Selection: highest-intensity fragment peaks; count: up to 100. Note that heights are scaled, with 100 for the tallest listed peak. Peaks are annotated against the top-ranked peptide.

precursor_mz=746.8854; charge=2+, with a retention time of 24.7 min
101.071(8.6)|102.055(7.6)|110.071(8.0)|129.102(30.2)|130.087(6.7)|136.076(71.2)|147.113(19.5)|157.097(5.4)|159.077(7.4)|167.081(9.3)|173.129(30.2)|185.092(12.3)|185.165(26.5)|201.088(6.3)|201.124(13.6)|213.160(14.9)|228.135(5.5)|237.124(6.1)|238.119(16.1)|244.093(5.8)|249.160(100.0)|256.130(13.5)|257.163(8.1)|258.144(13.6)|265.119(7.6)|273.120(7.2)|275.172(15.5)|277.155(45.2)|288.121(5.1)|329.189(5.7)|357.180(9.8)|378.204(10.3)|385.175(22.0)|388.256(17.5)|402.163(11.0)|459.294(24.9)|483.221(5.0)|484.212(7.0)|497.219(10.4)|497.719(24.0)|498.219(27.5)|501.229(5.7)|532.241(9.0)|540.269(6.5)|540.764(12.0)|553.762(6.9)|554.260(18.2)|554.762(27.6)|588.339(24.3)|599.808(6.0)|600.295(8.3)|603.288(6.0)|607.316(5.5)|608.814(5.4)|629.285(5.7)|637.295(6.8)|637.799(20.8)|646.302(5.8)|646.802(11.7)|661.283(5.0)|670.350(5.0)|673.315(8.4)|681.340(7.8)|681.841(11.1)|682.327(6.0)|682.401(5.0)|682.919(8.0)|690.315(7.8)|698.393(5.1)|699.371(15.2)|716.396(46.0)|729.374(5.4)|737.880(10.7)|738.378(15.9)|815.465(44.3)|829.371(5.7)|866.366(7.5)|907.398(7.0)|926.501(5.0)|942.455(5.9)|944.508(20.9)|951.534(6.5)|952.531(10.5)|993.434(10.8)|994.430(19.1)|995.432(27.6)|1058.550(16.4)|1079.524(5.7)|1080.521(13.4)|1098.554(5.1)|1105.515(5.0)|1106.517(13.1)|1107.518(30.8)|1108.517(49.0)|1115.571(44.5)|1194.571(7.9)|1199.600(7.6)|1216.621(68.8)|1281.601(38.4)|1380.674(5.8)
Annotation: 147.113 (y1 +K), 275.172 (y2 +Q), 388.256 (y3 +L), 459.294 (y4 +A), 588.339 (y5 +E), 716.396 (y6 +Q), 815.465 (y7 +V), 944.508 (y8 +E), 1058.550 (y9 +N), 1115.571 (y10 +G), 1216.621 (y11 +T), 608.814 (y11²⁺), 277.155 (b2 +LY), 378.204 (b3 +T), 1105.515 (b10), 129.102 (y1-H2O), 130.087 (y1-NH3), 257.163 (y2-H2O), 258.144 (y2-NH3), 699.371 (y6-NH3), 926.501 (y8-H2O), 1098.554 (y10-NH3), 1199.600 (y11-NH3), 599.808 (y11-H2O²⁺), 600.295 (y11-NH3²⁺), 681.340 (y12-H2O²⁺), 532.241 (b5-NH3), 661.283 (b6-NH3), 249.160 (a2), 737.880 (parent-H2O²⁺), 738.378 (parent-NH3²⁺), 159.077 (int. TG), 201.088 (int. EA), 228.135 (int. VQ), 237.124 (int. YT-CO), 244.093 (int. NE), 265.119 (int. YT), 273.120 (int. TGN), 357.180 (int. EVQ), 402.163 (int. TGNE), 101.071 (imm(Q)), 102.055 (imm(E)), 136.076 (imm(Y)), 681.841 (y12-H2O²⁺ 13C)
Call: LYTGNEVQEALQK
Confidence in the match: confident
Calculated mass: 1491.7569 Da; Mass error: -0.5 ppm; Share of listed intensity explained: 54%; Bonds covered: 11 of 12; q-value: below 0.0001; Protein: tRNA-splicing ligase RtcB (rtcB, Q6LXF9); Protein positions: 417-429; Organism: Methanococcus maripaludis; Order not shown by the fragments: L1-Y2
Likely also present: IVSGGGSTEVELSMK/2 at m/z 747.38, with 213.160 (b2), 607.316 (y5), 1080.521 (y10), 1194.571 (y12), 1281.601 (y13), 1380.674 (y14)

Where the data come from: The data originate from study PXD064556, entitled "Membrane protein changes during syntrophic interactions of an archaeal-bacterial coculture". Species in the dataset: Nitratidesulfovibrio vulgaris str. Hildenborough and Methanococcus maripaludis S2. The sample: treatment: monoculture; material: whole cells; medium: CCMA medium, anaerobic, 37 °C; time: stationary phase. Peptides were generated by digestion with trypsin. Spectra from Orbitrap Exploris 480, fragmentation method HCD.